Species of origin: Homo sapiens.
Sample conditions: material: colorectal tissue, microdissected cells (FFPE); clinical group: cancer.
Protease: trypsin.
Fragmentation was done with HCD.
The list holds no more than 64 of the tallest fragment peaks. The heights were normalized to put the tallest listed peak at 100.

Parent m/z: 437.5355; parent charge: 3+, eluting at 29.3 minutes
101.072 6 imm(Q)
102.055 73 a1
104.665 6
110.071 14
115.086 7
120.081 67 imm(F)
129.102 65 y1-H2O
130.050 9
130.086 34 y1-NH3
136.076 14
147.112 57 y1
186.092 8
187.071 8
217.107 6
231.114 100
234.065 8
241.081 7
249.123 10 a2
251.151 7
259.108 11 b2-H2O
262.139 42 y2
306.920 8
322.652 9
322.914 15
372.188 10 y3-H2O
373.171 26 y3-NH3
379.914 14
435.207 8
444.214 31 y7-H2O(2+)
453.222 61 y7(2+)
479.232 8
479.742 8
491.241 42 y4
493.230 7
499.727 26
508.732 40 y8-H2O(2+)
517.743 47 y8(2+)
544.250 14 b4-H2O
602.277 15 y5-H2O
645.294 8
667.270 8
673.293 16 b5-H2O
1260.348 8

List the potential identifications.
EFEREETQDK
Confidence: almost certain, 99%
Also possible: nothing close

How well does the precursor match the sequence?
Calculated m/z 437.5335 implies an error of +4.6 ppm.

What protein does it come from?
E3 ubiquitin-protein ligase Mdm2 (MDM2, Q00987), residues 413 to 422.

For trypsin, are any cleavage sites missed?
No cut occurred after R4, so the count is 1.